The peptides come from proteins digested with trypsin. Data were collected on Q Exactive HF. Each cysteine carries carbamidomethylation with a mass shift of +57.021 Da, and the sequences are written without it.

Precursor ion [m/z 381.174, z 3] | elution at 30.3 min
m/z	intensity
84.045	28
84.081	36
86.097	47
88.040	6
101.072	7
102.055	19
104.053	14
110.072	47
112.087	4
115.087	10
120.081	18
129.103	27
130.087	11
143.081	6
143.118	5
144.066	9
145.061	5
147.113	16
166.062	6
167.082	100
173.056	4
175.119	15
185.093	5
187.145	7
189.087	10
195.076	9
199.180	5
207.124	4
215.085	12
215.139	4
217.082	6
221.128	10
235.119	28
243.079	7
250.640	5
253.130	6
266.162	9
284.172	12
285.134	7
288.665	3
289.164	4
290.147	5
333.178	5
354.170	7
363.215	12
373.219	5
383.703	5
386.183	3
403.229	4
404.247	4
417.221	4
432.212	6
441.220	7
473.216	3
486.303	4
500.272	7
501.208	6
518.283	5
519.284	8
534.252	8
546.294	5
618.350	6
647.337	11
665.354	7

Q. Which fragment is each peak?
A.
mz,ion
84.045,imm(E-H2O)
84.081,imm(K-NH3)
88.040,imm(D)
102.055,a1
104.053,imm(M)
110.072,imm(H)
120.081,imm(F)
129.103,y1-H2O
130.087,y1-NH3
147.113,y1
243.079,b2-H2O
266.162,y2-H2O
284.172,y2
333.178,y5^2
363.215,y3-H2O
383.703,y6^2
386.183,int TFH
432.212,y7-H2O^2
441.220,y7^2
500.272,y4-H2O
501.208,int DTFH
518.283,y4
665.354,y5

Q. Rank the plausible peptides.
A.
- EMDTFHPHK	99%

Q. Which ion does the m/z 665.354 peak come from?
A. The annotation at m/z 665.354 is y5, which stands for the last 5 residues (FHPHK), charge 1+.

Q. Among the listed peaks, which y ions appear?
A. y1, y2, y4, y5, y6 and y7.

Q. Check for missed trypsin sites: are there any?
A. No site was missed.